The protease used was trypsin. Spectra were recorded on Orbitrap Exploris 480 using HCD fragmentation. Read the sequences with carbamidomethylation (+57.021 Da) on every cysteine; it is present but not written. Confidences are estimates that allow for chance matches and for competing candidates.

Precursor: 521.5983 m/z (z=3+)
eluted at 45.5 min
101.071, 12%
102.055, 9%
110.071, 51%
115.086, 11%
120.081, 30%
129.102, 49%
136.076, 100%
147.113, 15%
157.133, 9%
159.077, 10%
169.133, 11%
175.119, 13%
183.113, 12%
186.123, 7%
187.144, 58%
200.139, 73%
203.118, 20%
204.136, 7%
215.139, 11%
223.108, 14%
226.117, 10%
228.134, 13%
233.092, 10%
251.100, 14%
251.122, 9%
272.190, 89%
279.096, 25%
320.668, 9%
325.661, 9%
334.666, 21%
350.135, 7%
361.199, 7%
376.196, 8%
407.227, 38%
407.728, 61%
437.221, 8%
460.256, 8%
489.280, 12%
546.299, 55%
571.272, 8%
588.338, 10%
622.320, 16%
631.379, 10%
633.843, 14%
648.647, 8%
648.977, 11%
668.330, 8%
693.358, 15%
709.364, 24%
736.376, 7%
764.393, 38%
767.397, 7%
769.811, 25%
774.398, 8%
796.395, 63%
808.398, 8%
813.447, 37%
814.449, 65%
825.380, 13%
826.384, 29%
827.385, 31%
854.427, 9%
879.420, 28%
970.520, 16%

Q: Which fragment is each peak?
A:
ion	m/z
y1	175.119
y3	376.196
y4	489.280
y5	546.299
y6	709.364
y7	796.395
b5	571.272
b6	668.330
b6++	334.666
b7	767.397
b8	854.427
b6-H2O++	325.661
E immonium	102.055
Y immonium	136.076

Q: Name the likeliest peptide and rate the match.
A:
1. PKDETPVSYGLNSR [0.99]

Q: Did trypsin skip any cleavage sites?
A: The number of missed sites is 1: after K2.

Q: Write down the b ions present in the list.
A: b5, b6, b7 and b8.

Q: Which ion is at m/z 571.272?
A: mz=571.272; ion=b5; description=the first 5 residues (PKDET), charge 1+

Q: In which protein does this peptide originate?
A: Dipeptidyl-peptidase III (BT_1846, Q8A6N1, Bacteroides thetaiotaomicron), residues 210 to 223 (other genes whose proteins hold it: 18).